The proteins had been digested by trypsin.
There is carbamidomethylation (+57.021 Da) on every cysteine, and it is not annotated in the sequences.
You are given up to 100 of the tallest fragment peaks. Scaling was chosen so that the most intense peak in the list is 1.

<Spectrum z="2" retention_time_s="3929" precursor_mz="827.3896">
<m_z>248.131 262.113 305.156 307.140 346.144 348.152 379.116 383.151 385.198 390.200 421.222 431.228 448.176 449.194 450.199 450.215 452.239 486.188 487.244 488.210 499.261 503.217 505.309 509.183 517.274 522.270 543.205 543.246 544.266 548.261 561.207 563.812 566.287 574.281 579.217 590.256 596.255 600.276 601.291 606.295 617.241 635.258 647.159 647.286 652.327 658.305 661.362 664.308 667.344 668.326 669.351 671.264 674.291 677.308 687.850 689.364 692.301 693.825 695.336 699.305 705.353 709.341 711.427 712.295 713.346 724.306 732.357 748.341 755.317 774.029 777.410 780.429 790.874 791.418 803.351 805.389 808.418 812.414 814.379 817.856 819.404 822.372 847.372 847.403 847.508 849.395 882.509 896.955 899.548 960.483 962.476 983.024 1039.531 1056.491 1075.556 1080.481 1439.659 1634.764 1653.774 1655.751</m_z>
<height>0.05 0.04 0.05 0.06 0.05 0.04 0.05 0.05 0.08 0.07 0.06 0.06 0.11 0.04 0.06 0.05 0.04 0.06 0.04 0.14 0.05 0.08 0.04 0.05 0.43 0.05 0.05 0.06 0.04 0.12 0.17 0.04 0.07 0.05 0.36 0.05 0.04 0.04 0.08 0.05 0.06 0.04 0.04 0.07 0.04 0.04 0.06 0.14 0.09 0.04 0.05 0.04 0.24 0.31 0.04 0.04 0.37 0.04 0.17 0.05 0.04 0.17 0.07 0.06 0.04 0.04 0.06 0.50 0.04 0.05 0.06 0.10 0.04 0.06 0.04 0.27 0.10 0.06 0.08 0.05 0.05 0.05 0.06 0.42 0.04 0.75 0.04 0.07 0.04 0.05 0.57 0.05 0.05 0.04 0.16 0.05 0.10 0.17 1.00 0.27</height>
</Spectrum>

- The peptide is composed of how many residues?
  15 amino acid residues.

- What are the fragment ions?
  262.113: b3
307.140: y2
448.176: b5
517.274: y4
561.207: b6-H2O
579.217: b6
664.308: a7
674.291: b7-H2O
677.308: y5
692.301: b7
748.341: y6
805.389: b8
849.395: y7
962.476: y8
1075.556: y9
1653.774: precursor

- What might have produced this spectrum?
  #1 GFGADMLITACPLCK	99%

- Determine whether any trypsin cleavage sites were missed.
  None.

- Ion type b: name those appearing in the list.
  b3, b5, b6, b7 and b8.

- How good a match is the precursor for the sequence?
  Compared with the calculated m/z (827.3935), the error amounts to -4.7 ppm.